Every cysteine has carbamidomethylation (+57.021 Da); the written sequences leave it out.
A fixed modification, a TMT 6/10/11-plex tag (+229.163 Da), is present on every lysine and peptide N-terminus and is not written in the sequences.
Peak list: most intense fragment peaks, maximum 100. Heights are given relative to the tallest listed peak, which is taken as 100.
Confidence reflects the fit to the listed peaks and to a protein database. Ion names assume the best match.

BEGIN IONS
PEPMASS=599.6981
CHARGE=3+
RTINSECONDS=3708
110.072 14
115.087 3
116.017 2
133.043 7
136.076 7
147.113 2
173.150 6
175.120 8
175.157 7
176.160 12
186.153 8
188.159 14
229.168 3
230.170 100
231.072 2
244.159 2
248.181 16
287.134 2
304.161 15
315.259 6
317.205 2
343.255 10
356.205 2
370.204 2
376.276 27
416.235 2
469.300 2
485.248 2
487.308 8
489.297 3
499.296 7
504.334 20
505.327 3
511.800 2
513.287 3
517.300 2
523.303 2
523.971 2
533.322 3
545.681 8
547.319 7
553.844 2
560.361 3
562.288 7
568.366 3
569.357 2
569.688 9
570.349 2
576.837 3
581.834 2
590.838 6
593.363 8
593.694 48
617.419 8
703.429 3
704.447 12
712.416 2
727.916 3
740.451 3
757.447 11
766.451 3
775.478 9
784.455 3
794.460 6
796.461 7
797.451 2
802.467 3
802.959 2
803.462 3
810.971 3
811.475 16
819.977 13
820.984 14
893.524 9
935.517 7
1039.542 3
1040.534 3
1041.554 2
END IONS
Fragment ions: intact tag = 230.170 | y2-NH3^2 = 244.159 | a1 = 315.259 | b1 = 343.255 | y1 = 376.276 | y2-NH3 = 487.308 | y2 = 504.334 | b7^2 = 547.319 | b8-H2O^2 = 581.834 | b8^2 = 590.838 | parent-H2O^3 = 593.694 | y3 = 617.419 | y4 = 704.447 | y10^2 = 727.916
Likeliest peptide: LISVFM[Oxidation]R[Deamidated]SLQK
Est. probability: 35%
Next best: anything else 65%
Observed mass: 1796.072 Da

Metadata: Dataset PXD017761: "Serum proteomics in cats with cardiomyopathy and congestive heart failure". Taxonomy: Felis catus. The sample: material: serum. enzyme=trypsin. Spectrometer: Q Exactive.